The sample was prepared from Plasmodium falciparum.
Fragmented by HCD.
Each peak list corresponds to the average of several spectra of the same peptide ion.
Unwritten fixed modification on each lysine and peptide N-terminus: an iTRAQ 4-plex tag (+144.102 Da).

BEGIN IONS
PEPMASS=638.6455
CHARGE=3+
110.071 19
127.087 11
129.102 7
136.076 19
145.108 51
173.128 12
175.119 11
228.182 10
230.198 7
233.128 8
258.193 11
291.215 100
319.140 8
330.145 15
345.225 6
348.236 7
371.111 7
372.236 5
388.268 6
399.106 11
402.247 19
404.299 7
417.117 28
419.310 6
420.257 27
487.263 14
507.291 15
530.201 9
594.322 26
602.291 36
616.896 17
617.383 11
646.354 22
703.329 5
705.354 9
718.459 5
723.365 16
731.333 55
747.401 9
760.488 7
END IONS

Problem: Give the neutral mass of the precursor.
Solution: 1912.915 Da, obtained as 3 × (m/z − 1.00728).

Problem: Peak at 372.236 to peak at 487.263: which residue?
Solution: A gap of 115.027 fits aspartate (D), residue mass 115.027.

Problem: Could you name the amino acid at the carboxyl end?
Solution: Lysine, i.e. K.

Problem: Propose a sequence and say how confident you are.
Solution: INDDEPYSIESSEK
Estimated probability: 99%

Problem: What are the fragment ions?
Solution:
136.08: Imm-Y
145.11: cleaved tag
230.20: a1
258.19: b1
291.22: y1
372.24: b2
402.25: y2-18
420.26: y2
487.26: b3
507.29: y3
594.32: y4
602.29: b4
703.33: a5
705.35: y5-18
723.37: y5
731.33: b5

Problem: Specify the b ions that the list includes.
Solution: b1, b2, b3, b4 and b5.

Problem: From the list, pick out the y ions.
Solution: y1, y2, y3, y4 and y5.

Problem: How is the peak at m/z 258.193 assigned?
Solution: The peak at m/z 258.193 belongs to b1, i.e. the first residue (I), charge 1+.